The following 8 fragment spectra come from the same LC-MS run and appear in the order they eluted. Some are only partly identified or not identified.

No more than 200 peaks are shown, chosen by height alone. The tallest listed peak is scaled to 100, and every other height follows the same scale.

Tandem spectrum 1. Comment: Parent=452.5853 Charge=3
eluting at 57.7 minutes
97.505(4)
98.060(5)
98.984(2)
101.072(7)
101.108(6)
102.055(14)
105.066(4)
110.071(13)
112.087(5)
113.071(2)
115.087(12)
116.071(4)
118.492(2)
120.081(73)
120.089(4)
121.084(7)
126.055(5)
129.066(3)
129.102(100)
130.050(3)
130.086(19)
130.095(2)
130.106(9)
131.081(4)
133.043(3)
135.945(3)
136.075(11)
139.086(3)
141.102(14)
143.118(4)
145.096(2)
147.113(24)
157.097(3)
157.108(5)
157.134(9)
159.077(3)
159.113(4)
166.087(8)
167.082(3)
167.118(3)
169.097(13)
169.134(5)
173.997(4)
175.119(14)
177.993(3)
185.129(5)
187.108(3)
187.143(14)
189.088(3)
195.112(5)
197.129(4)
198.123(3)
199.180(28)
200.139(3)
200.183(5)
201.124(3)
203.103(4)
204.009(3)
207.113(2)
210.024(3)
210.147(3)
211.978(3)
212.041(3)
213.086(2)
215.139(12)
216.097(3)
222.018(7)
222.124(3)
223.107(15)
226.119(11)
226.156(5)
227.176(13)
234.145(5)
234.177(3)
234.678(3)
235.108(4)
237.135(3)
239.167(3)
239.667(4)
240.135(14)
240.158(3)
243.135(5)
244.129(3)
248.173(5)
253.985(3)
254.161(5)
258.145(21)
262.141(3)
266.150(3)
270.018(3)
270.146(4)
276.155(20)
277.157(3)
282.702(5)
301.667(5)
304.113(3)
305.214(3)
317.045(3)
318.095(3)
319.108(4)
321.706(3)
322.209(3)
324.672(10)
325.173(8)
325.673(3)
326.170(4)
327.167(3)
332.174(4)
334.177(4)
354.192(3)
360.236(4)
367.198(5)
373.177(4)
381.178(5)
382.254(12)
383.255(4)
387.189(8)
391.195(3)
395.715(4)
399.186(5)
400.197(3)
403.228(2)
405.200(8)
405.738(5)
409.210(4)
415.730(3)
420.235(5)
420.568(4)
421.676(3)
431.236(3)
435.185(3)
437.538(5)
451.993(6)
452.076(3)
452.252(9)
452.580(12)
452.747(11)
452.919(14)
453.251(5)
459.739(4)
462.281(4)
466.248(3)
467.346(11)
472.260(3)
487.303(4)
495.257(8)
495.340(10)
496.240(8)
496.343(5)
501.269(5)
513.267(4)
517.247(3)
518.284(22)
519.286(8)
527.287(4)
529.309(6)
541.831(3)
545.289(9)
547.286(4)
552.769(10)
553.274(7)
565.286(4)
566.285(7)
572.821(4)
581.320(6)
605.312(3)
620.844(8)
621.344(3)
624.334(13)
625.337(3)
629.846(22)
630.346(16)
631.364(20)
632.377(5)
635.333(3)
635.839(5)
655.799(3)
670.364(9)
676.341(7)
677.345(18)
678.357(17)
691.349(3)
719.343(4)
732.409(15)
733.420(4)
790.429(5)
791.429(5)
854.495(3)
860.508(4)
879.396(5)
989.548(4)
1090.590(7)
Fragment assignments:
- 147.113: y1 +K
- 276.155: y2 +E
- 405.200: y3 +E
- 203.103: y3^2
- 518.284: y4 +L
- 631.364: y5 +L
- 732.409: y6 +T
- 860.508: y7 +K
- 989.548: y8 +E
- 1090.590: y9 +T
- 581.320: y10^2 +A
- 629.846: y11^2 +P
- 420.235: y11^3
- 195.112: b2 +PP
- 266.150: b3 +A
- 367.198: b4 +T
- 496.240: b5 +E
- 624.334: b6 +K
- 129.102: y1-18
- 130.086: y1-17
- 258.145: y2-18
- 387.189: y3-18
- 620.844: y11-18^2
- 354.192: b7-18^2
- 167.118: a2
- 270.146: internal PAT
- 399.186: internal PATE
- 101.108: immonium K
- 102.055: immonium E
- 277.157: y2 M+1
- 420.568: y11^3 M+1
- 519.286: y4 M+1
- 621.344: y11-18^2 M+1
- 625.337: b6 M+1
- 630.346: y11^2 M+1
First choice: PPATEKTLLEEK
How sure: high
Close rivals: none

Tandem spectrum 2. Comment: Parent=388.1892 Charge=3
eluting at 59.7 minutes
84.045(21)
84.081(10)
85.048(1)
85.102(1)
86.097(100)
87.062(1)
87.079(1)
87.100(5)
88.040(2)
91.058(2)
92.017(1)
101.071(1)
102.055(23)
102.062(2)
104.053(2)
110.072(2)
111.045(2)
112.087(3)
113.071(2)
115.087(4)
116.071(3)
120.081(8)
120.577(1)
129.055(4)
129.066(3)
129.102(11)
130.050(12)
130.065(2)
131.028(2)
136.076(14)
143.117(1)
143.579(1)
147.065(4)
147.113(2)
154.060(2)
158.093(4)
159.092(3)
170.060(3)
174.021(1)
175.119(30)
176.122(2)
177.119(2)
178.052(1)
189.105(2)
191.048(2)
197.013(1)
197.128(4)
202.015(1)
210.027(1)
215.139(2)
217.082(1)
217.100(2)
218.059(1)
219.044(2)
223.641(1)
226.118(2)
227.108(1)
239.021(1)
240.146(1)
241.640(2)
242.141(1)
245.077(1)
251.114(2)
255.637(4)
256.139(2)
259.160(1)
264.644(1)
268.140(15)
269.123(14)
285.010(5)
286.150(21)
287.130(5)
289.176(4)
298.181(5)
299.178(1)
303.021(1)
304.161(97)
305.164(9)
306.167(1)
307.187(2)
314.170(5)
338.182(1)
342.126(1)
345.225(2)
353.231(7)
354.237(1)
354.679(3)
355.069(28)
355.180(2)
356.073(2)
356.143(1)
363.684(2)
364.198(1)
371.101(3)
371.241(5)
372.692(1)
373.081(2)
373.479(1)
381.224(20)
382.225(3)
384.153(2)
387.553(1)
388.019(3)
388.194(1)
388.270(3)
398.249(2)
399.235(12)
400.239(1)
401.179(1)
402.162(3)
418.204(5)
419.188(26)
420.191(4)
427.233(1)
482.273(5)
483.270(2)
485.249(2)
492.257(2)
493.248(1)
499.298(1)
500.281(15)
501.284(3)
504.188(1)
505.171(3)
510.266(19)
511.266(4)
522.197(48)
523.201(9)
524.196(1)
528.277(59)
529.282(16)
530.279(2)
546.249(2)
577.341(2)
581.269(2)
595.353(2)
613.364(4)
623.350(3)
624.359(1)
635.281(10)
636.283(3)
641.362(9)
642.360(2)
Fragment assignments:
- 175.119: y1 +R
- 304.161: y2 +E
- 419.188: y3 +D
- 522.197: y4 +C
- 635.281: y5 +L
- 286.150: b2 +ER
- 143.579: b2^2
- 399.235: b3 +L
- 528.277: b4 +E
- 264.644: b4^2
- 641.362: b5 +L
- 372.692: b6^2 +C
- 158.093: y1-17
- 401.179: y3-18
- 402.162: y3-17
- 504.188: y4-18
- 505.171: y4-17
- 268.140: b2-18
- 269.123: b2-17
- 381.224: b3-18
- 510.266: b4-18
- 255.637: b4-18^2
- 623.350: b5-18
- 363.684: b6-18^2
- 102.055: a1
- 371.241: a3
- 500.281: a4
- 613.364: a5
- 189.105: internal LC-28
- 191.048: internal CD-28
- 217.082: internal DE-28
- 217.100: internal LC
- 219.044: internal CD
- 245.077: internal DE
- 84.045: immonium E-18
- 86.097: immonium L/I
- 88.040: immonium D
- 112.087: immonium R-17
- 85.048: immonium E-18 M+1
- 87.100: immonium L/I M+1
- 176.122: y1 M+1
- 256.139: b4-18^2 M+1
- 305.164: y2 M+1
- 306.167: y2 M+2
- 382.225: b3-18 M+1
- 400.239: b3 M+1
- 420.191: y3 M+1
- 501.284: a4 M+1
- 511.266: b4-18 M+1
- 523.201: y4 M+1
- 529.282: b4 M+1
- 636.283: y5 M+1
- 642.360: b5 M+1
First choice: ERLELCDER
How sure: high
Close rivals: none

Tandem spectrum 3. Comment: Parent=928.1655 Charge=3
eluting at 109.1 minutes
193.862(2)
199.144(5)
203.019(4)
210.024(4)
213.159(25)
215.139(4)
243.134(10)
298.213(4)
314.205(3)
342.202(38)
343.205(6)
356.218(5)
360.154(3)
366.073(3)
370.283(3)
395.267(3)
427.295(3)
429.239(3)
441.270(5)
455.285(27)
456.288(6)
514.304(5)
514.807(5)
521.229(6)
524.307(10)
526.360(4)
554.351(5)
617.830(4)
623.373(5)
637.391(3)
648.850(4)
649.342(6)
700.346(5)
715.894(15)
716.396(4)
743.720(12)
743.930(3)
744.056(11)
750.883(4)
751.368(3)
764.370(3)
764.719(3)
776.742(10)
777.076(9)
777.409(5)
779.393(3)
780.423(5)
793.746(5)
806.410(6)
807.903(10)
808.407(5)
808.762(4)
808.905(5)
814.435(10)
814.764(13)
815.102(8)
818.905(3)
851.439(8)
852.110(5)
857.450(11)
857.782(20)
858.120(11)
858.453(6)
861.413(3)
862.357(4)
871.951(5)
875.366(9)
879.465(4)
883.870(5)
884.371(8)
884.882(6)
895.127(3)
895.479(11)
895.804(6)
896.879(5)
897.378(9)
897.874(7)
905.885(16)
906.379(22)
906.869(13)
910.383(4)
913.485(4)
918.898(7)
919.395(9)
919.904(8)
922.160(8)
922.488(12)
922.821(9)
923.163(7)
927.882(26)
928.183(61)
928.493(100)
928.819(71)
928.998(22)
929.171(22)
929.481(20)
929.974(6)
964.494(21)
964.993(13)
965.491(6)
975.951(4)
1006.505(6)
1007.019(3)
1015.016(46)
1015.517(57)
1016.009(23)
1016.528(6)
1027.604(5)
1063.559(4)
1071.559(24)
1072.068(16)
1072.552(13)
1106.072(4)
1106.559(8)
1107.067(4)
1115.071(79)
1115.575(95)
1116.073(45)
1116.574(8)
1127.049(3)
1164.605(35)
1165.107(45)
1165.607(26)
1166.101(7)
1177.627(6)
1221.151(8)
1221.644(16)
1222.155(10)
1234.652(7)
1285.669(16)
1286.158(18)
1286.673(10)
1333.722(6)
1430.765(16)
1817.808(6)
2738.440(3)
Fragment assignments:
- 1027.604: y10
- 514.304: y10^2
- 648.850: y13^2 +PGD
- 750.883: y15^2 +TC
- 807.903: y16^2 +N
- 871.951: y17^2 +K
- 964.494: y19^2 +AN
- 1015.016: y20^2 +T
- 1071.559: y21^2 +I
- 1115.071: y22^2 +S
- 1164.605: y23^2 +V
- 1221.151: y24^2 +L
- 814.435: y24^3
- 1285.669: y25^2 +E
- 857.450: y25^3
- 213.159: b2 +VL
- 342.202: b3 +E
- 455.285: b4 +L
- 554.351: b5 +V
- 1006.505: y20-17^2
- 1106.072: y22-18^2
- 1106.559: y22-17^2
- 623.373: b6-18
- 314.205: a3
- 526.360: a5
- 922.160: parent-18^3
- 215.139: internal IT
- 243.134: internal LE
- 356.218: internal LEL
- 343.205: b3 M+1
- 456.288: b4 M+1
- 514.807: y10^2 M+1
- 808.407: y16^2 M+1
- 808.905: y16^2 M+2
- 814.764: y24^3 M+1
- 815.102: y24^3 M+2
- 857.782: y25^3 M+1
- 858.120: y25^3 M+2
- 858.453: y25^3 M+3
- 922.488: parent-18^3 M+1
- 922.821: parent-18^3 M+2
- 923.163: parent-18^3 M+3
- 964.993: y19^2 M+1
- 965.491: y19^2 M+2
- 1015.517: y20^2 M+1
- 1072.068: y21^2 M+1
- 1107.067: y22-17^2 M+1
- 1115.575: y22^2 M+1
- 1116.073: y22^2 M+2
- 1116.574: y22^2 M+3
- 1165.107: y23^2 M+1
- 1165.607: y23^2 M+2
- 1166.101: y23^2 M+3
- 1221.644: y24^2 M+1
- 1222.155: y24^2 M+2
First choice: VLELVSITANKNTCPGDRSAITPGGLR
How sure: high
Close rivals: none

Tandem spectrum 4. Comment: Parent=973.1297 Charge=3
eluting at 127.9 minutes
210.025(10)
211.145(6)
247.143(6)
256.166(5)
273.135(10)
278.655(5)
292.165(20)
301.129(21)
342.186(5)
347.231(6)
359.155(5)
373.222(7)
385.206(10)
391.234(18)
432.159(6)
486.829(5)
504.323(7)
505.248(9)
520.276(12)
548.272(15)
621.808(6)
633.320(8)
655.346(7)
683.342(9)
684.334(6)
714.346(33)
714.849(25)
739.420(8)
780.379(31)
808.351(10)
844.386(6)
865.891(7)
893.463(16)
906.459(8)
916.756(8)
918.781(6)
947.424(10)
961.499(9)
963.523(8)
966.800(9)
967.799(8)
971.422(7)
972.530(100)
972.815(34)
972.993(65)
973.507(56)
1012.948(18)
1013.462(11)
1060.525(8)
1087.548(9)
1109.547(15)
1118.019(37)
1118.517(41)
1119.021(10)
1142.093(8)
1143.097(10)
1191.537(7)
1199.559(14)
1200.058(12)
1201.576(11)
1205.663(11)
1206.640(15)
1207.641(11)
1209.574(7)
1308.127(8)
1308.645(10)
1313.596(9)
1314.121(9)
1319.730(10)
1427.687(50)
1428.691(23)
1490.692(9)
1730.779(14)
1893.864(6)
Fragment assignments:
- 633.320: y5
- 1087.548: y9
- 1201.576: y10 +N
- 1427.687: y12 +PE
- 714.346: y12^2
- 1730.779: y15 +STD
- 865.891: y15^2
- 1893.864: y16 +Y
- 947.424: y16^2
- 1118.019: y19^2 +PIM
- 1199.559: y20^2 +Y
- 1313.596: y22^2 +VE
- 292.165: b2 +YK
- 391.234: b3 +V
- 520.276: b4 +E
- 683.342: b5 +Y
- 780.379: b6 +P
- 893.463: b7 +I
- 1490.692: b12
- 1012.948: b17^2
- 373.222: b3-18
- 1191.537: b20-17^2
- 655.346: a5
- 211.145: internal PI
- 342.186: internal PIM
- 505.248: internal YPIM
- 714.849: y12^2 M+1
- 1118.517: y19^2 M+1
- 1119.021: y19^2 M+2
- 1200.058: y20^2 M+1
- 1428.691: y12 M+1
First choice: YKVEYPIMYSTDPENGHIFNCIQR
How sure: high
Close rivals: none

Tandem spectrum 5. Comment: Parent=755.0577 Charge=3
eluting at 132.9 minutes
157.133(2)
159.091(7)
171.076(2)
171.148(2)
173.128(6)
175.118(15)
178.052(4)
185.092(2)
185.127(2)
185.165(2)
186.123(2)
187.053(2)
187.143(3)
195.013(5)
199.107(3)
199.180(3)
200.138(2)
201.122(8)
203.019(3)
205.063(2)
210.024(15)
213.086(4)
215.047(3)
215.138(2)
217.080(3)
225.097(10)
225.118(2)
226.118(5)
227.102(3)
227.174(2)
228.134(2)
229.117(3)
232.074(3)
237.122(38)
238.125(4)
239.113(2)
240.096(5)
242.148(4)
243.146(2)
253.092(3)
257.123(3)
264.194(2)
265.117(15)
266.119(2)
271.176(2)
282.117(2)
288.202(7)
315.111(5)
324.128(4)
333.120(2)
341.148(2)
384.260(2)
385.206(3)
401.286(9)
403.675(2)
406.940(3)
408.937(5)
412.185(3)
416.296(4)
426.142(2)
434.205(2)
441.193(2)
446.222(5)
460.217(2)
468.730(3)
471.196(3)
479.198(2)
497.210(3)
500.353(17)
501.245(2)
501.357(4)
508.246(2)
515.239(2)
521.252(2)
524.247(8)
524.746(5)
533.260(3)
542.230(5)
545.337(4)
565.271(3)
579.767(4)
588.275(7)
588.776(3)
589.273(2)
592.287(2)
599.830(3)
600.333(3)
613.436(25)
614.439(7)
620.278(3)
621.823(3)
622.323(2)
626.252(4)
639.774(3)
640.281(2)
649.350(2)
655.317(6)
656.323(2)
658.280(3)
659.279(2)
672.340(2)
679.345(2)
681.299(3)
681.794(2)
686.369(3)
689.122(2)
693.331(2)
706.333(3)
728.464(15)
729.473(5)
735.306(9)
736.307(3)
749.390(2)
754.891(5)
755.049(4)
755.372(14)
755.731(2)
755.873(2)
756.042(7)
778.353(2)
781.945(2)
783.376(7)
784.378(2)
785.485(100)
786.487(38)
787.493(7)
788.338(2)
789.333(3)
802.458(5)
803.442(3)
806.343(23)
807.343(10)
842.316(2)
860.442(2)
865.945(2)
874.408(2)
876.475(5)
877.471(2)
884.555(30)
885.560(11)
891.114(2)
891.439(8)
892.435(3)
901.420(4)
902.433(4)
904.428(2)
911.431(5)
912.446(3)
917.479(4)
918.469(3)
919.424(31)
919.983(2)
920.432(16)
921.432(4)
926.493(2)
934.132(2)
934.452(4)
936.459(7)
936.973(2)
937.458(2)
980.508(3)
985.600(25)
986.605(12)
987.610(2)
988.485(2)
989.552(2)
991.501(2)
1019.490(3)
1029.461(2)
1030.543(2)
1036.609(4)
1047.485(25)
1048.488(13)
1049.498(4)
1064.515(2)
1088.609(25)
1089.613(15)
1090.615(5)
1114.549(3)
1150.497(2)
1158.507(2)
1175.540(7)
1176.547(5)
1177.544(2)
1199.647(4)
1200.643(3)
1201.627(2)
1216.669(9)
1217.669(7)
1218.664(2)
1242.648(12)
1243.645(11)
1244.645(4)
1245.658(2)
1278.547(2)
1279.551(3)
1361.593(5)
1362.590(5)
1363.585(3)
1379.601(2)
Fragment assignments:
- 175.118: y1 +R
- 288.202: y2 +L
- 401.286: y3 +L
- 500.353: y4 +V
- 613.436: y5 +I
- 728.464: y6 +D
- 785.485: y7 +G
- 884.555: y8 +V
- 985.600: y9 +T
- 1088.609: y10 +C
- 1216.669: y11 +Q
- 926.493: y17^2
- 265.117: b2 +TY
- 412.185: b3 +F
- 620.278: b5 +AH
- 735.306: b6 +D
- 806.343: b7 +A
- 403.675: b7^2
- 919.424: b8 +L
- 460.217: b8^2
- 1047.485: b9 +Q
- 524.247: b9^2
- 1175.540: b10 +Q
- 588.275: b10^2
- 1278.547: b11 +C
- 639.774: b11^2
- 1379.601: b12 +T
- 988.485: b18^2
- 271.176: y2-17
- 384.260: y3-17
- 1199.647: y11-17
- 599.830: y11-18^2
- 917.479: y17-18^2
- 991.501: y18-17^2
- 788.338: b7-18
- 901.420: b8-18
- 515.239: b9-18^2
- 1158.507: b10-17
- 579.767: b10-17^2
- 1361.593: b12-18
- 681.299: b12-18^2
- 237.122: a2
- 592.287: a5
- 778.353: a7
- 1019.490: a9
- 755.049: parent^3
- 157.133: internal AL-28
- 173.128: internal TV-28
- 185.127: internal AL
- 187.053: internal CT-18
- 199.180: internal LL-28
- 201.122: internal TV
- 205.063: internal CT
- 225.097: internal HD-28
- 227.174: internal LL
- 229.117: internal DI
- 232.074: internal QC
- 242.148: internal LQ
- 253.092: internal HD
- 257.123: internal QQ
- 315.111: internal QCT-18
- 324.128: internal AHD
- 333.120: internal QCT
- 385.206: internal VGDI
- 471.196: internal FAHD
- 238.125: a2 M+1
- 266.119: b2 M+1
- 501.357: y4 M+1
- 524.746: b9^2 M+1
- 588.776: b10^2 M+1
- 589.273: b10^2 M+2
- 600.333: y11-18^2 M+1
- 614.439: y5 M+1
- 640.281: b11^2 M+1
- 681.794: b12-18^2 M+1
- 729.473: y6 M+1
- 736.307: b6 M+1
- 786.487: y7 M+1
- 787.493: y7 M+2
- 807.343: b7 M+1
- 885.560: y8 M+1
- 920.432: b8 M+1
- 921.432: b8 M+2
- 986.605: y9 M+1
- 987.610: y9 M+2
- 1048.488: b9 M+1
- 1049.498: b9 M+2
- 1089.613: y10 M+1
- 1090.615: y10 M+2
- 1176.547: b10 M+1
- 1177.544: b10 M+2
- 1200.643: y11-17 M+1
- 1217.669: y11 M+1
- 1218.664: y11 M+2
- 1279.551: b11 M+1
- 1362.590: b12-18 M+1
- 1363.585: b12-18 M+2
First choice: TYFAHDALQQCTVGDIVLLR
How sure: high
Close rivals: none

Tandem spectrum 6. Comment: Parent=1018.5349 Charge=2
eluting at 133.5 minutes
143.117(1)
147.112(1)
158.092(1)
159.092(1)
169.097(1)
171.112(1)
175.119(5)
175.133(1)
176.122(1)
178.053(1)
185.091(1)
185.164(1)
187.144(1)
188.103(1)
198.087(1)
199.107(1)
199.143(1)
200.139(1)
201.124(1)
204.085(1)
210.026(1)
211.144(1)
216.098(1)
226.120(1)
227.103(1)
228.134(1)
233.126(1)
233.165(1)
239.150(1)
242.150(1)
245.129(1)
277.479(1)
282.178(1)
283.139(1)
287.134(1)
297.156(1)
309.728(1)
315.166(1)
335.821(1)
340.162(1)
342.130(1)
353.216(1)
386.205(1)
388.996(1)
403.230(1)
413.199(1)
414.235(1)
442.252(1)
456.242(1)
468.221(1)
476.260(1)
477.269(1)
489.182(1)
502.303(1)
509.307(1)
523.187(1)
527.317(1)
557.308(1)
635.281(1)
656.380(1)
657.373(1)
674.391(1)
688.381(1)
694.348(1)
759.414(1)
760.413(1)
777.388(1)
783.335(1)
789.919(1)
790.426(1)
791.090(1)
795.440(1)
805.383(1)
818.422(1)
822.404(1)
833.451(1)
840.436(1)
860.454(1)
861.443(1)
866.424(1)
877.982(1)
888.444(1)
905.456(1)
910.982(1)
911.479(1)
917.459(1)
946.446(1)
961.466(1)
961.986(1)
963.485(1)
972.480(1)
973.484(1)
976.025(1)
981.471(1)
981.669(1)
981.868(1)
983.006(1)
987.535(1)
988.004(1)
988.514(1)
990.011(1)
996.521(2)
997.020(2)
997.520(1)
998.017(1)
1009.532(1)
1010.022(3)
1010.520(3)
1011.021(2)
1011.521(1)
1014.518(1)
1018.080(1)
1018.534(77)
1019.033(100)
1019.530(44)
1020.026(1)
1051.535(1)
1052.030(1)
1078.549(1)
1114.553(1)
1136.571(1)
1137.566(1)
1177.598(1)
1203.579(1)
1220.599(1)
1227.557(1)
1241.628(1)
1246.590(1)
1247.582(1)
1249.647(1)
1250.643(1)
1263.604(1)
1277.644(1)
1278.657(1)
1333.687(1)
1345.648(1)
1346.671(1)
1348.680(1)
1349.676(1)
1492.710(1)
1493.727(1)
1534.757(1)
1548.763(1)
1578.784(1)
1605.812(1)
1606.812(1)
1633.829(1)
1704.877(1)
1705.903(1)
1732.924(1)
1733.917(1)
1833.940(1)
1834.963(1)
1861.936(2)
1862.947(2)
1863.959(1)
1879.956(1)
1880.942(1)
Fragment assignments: none
First choice: no confident match

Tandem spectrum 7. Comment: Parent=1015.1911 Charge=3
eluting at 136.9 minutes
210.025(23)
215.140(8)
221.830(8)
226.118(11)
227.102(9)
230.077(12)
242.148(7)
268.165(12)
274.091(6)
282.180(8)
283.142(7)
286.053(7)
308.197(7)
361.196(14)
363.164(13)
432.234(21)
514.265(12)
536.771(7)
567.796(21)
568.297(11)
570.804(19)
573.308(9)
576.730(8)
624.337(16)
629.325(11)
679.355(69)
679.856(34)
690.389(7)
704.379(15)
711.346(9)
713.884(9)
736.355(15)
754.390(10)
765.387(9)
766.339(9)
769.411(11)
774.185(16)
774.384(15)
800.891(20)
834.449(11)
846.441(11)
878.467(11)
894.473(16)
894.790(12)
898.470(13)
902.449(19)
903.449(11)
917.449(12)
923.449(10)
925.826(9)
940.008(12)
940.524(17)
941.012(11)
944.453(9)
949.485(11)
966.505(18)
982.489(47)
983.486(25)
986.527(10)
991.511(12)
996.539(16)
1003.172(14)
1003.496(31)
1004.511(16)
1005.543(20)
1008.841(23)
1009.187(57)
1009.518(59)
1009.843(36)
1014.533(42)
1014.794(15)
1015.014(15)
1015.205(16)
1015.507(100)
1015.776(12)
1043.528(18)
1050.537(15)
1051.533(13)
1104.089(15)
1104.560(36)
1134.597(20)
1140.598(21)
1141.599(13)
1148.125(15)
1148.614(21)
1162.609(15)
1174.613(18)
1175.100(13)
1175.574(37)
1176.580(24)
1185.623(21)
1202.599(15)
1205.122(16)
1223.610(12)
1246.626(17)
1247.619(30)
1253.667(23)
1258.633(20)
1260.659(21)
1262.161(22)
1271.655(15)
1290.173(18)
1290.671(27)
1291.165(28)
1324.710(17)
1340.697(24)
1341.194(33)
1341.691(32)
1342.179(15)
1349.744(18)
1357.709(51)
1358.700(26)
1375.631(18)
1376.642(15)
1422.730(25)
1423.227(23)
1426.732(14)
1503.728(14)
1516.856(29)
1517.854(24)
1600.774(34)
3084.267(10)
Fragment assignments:
- 361.196: y2 +WR
- 432.234: y3 +A
- 774.384: y6 +ENV
- 902.449: y7 +Q
- 1003.496: y8 +T
- 1104.560: y9 +T
- 1175.574: y10 +A
- 1246.626: y11 +A
- 1503.728: y13 +QE
- 514.265: b9^2
- 1140.598: b10 +L
- 570.804: b10^2
- 1253.667: b11 +L
- 1324.710: b12 +A
- 898.470: b16^2
- 1134.597: b21^2
- 704.379: b13-18^2
- 1247.619: b23-17^2
- 1008.841: parent-17^3
- 903.449: y7 M+1
- 1141.599: b10 M+1
- 1176.580: y10 M+1
First choice: EEAARTQQLLLATLQEAATTQENVAWR selected as M+2
How sure: medium
Close rivals: EEAARTQQLLLATLQ(deam)EAATTQENVAWR selected as M+1 [very low]
The 1 Da shift has two readings: isotope or deamidation.

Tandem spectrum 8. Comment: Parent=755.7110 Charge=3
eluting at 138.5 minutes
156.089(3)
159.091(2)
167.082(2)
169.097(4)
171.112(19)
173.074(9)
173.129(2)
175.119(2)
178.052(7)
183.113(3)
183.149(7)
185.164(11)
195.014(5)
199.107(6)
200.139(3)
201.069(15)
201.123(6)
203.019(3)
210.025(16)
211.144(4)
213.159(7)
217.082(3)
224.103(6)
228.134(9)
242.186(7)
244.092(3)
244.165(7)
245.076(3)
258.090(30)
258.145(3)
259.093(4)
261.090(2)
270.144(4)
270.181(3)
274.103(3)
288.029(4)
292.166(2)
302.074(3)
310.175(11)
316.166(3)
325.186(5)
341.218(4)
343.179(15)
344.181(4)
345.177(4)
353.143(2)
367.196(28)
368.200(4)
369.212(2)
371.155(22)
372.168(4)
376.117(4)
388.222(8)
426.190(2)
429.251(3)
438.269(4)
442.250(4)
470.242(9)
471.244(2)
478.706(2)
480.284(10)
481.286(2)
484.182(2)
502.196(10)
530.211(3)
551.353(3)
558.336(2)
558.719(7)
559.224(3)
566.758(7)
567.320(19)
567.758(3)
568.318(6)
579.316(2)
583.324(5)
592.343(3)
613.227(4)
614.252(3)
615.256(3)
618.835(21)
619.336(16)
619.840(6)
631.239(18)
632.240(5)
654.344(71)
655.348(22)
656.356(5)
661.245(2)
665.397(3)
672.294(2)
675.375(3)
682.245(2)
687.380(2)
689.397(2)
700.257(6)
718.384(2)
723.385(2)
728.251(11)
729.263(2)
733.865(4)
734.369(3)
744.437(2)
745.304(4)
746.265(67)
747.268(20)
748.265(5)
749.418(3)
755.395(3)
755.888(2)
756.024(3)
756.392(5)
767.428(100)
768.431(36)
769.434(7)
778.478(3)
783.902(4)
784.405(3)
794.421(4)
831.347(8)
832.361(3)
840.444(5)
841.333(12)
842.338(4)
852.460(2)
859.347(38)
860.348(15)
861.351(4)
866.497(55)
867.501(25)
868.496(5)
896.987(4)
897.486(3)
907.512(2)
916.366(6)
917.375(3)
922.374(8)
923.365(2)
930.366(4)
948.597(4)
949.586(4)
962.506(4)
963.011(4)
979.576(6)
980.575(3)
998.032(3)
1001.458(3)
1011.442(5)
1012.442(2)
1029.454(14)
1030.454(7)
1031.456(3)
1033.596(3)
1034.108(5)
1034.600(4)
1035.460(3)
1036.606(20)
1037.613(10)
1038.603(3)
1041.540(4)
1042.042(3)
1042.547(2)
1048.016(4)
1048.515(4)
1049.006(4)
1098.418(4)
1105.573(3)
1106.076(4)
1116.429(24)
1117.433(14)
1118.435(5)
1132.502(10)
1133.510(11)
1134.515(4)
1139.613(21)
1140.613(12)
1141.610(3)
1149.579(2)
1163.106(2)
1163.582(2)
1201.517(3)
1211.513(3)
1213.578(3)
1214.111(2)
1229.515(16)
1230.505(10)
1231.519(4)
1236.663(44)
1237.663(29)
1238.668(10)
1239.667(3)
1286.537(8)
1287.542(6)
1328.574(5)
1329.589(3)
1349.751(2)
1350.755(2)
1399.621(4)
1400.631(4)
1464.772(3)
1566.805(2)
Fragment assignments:
- 310.175: y2 +YK
- 367.196: y3 +G
- 480.284: y4 +I
- 654.344: y6 +SS
- 767.428: y7 +L
- 866.497: y8 +V
- 979.576: y9 +L
- 1036.606: y10 +G
- 1139.613: y11 +C
- 1236.663: y12 +P
- 618.835: y12^2
- 1349.751: y13 +L
- 675.375: y13^2
- 1464.772: y14 +D
- 1048.016: y20^2
- 171.112: b2 +AV
- 369.212: b4 +PT
- 672.294: b7 +GDM
- 916.366: b9 +ED
- 1029.454: b10 +L
- 1229.515: b12 +PC
- 1286.537: b13 +G
- 1399.621: b14 +L
- 292.166: y2-18
- 749.418: y7-18
- 1011.442: b10-18
- 1211.513: b12-18
- 341.218: a4
- 1001.458: a10
- 1201.517: a12
- 173.074: internal PC-28
- 173.129: internal LS-28
- 183.113: internal LS-18
- 183.149: internal LP-28
- 185.164: internal LV-28
- 199.107: internal PT
- 201.069: internal PC
- 201.123: internal LS
- 211.144: internal LP
- 213.159: internal LV
- 217.082: internal ED-28
- 245.076: internal ED
- 258.090: internal PCG
- 258.145: internal SIG
- 261.090: internal ME
- 270.181: internal GLV
- 274.103: internal TGD
- 345.177: internal SSIG
- 371.155: internal PTGD
- 376.117: internal DME
- 470.242: internal PCGLV
- 502.196: internal PTGDM
- 583.324: internal PCGLVL
- 631.239: internal PTGDME
- 259.093: internal PCG M+1
- 368.200: y3 M+1
- 471.244: internal PCGLV M+1
- 481.286: y4 M+1
- 619.336: y12^2 M+1
- 619.840: y12^2 M+2
- 632.240: internal PTGDME M+1
- 655.348: y6 M+1
- 656.356: y6 M+2
- 768.431: y7 M+1
- 769.434: y7 M+2
- 867.501: y8 M+1
- 917.375: b9 M+1
- 980.575: y9 M+1
- 1012.442: b10-18 M+1
- 1030.454: b10 M+1
- 1031.456: b10 M+2
- 1037.613: y10 M+1
- 1048.515: y20^2 M+1
- 1140.613: y11 M+1
- 1141.610: y11 M+2
- 1237.663: y12 M+1
- 1238.668: y12 M+2
- 1239.667: y12 M+3
- 1287.542: b13 M+1
- 1350.755: y13 M+1
- 1400.631: b14 M+1
First choice: AVPTGDMEDLPCGLVLSSIGYK
How sure: high
Close rivals: none

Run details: Organisms in this study: Homo sapiens and Mus musculus. The proteins were cleaved with trypsin. The instrument used was Q Exactive.